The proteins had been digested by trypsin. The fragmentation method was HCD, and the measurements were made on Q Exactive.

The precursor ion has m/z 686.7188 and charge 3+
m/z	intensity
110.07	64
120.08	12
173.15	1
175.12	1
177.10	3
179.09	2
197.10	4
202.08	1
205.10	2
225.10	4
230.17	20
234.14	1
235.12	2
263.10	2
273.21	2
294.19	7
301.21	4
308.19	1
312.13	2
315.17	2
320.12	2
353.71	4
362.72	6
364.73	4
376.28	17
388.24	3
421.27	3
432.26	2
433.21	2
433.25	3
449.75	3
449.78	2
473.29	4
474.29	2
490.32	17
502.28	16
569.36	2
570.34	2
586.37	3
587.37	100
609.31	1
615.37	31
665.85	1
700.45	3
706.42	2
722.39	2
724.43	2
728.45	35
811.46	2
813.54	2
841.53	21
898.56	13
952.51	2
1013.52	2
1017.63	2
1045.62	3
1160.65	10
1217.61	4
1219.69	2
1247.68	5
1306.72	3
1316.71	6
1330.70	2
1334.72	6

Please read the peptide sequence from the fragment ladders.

With a charge of 3+, the precursor at m/z 686.7188 amounts to 2057.135 Da as a neutral molecule.

We read the y series from the C-terminus, starting from water plus a proton (19.018):
y1 376.28: +357.26 = K(+229.16)
y2 490.32: +114.04 = N
y3 587.37: +97.05 = P
y4 724.43: +137.06 = H
y5 811.46: +87.03 = S
y7 1013.52: +202.06 = a gap that could be A + M, or D + S
y9 1217.61: +204.09 = a gap that could be F + G
y10 1330.70: +113.09 = L/I
Last y ion to MH+: 727.44 = a gap that this step does not resolve

b-ion series, N-terminus onward, starting at 1.007 (a proton):
b1 301.21: +300.20 = A with the terminal +229.16
b2 388.24: +87.03 = S
b3 502.28: +114.04 = N
b4 615.37: +113.09 = L/I
b5 728.45: +113.08 = L/I
b6 841.53: +113.08 = L/I
b7 898.56: +57.03 = G
b8 1045.62: +147.06 = F
b9 1160.65: +115.03 = D
b10 1247.68: +87.03 = S
b11 1334.72: +87.04 = S

The peptide in the match is [TMT6plex]-ASNLLLGFDSSHPNK[TMT6plex], at 2057.131 Da by calculation. The mass differences alone cannot distinguish L from I.

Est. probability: 99%
Fragment ions: 376.28 y1; 490.32 y2; 587.37 y3; 294.19 y3(2+); 724.43 y4; 362.72 y4(2+); 811.46 y5; 449.75 y6(2+); 1013.52 y7; 1217.61 y9; 609.31 y9(2+); 1330.70 y10; 665.85 y10(2+); 722.39 y11(2+); 301.21 b1; 388.24 b2; 502.28 b3; 615.37 b4; 728.45 b5; 841.53 b6; 898.56 b7; 1045.62 b8; 1160.65 b9; 1247.68 b10; 1334.72 b11; 473.29 y2-17; 569.36 y3-18; 570.34 y3-17; 706.42 y4-18; 1316.71 b11-18; 273.21 a1; 474.29 a3; 700.45 a5; 813.54 a6; 1017.63 a8; 1219.69 a10; 1306.72 a11; 177.10 int(GF-28); 197.10 int(SH-28); 202.08 int(SN); 205.10 int(GF); 225.10 int(SH); 235.12 int(HP); 263.10 int(FD); 312.13 int(SSH); 315.17 int(SNL); 320.12 int(GFD); 433.21 int(LGFD); 110.07 immonium H; 120.08 immonium F; 230.17 intact tag